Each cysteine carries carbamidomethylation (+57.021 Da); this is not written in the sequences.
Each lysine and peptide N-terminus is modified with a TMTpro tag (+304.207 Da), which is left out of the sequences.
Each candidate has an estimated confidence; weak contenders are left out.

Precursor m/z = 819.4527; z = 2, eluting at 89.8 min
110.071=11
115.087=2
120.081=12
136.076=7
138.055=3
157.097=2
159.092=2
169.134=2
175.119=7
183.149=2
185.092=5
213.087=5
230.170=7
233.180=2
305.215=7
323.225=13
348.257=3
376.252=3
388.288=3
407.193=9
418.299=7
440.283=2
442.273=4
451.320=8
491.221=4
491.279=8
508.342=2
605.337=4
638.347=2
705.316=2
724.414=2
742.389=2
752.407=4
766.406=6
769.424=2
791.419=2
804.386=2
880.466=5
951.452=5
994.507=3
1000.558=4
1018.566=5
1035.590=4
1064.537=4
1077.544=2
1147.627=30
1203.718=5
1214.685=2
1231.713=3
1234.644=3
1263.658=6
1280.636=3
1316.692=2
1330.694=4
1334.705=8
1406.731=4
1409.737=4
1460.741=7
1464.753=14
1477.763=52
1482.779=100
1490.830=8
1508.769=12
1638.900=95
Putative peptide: ADFQLRPVPSGF
Assignment confidence: firm
Alternatives: none
Modifications: only the fixed ones
Elemental formula: C70[13C]7H117N17[15N]2O20
Matched intensity: 19%
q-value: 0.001
Protein's organism: Rattus norvegicus
Order not shown by the fragments: L5-R6, P7-V8, P9-F12
Interpreted peaks:
120.08 → F immonium
305.22 → cleaved tag
348.26 → a1
376.25 → b1
407.19 → y4
491.28 → b2
638.35 → b3
742.39 → y7-NH3
766.41 → b4
1000.56 → y9
1018.57 → b6-NH3
1035.59 → b6
1147.63 → y10
1203.72 → a8
1214.69 → b8-NH3
1231.71 → b8

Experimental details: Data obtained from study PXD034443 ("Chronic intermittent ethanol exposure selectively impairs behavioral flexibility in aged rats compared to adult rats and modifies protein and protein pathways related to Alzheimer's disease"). The biological source of the sample is Rattus norvegicus. Conditions of this sample: material: hippocampus; time: young adult (8 weeks old at start); tmt mix: ethanol gavage and water gavage rats; fraction: 7. Digest: trypsin. The experiment used Q Exactive HF as its mass spectrometer.